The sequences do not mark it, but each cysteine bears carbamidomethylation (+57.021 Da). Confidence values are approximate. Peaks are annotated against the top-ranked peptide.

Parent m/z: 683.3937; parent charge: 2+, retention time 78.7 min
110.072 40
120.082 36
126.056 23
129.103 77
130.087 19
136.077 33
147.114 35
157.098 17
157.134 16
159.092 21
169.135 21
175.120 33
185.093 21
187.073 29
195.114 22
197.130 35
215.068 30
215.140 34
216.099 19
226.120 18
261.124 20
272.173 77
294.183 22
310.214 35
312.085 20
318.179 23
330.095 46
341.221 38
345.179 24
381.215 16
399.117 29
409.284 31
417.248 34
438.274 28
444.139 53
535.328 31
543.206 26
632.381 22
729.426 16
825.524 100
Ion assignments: 110.072 [immonium H], 129.103 [y1-H2O], 130.087 [y1-NH3], 147.114 [y1], 215.140 [a2]
Peptide matches:
1) EISQLLVEGHLK (0.60)
2) something unlisted (0.40)

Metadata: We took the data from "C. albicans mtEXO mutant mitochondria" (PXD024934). The material is from Candida albicans. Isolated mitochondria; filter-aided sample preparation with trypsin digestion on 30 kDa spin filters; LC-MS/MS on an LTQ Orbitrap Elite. Sample conditions: material: isolated mitochondria; extract: FASP trypsin digest. The sample was digested using trypsin. The peptide ions were fragmented by HCD; the mass spectrometer was LTQ Orbitrap Elite.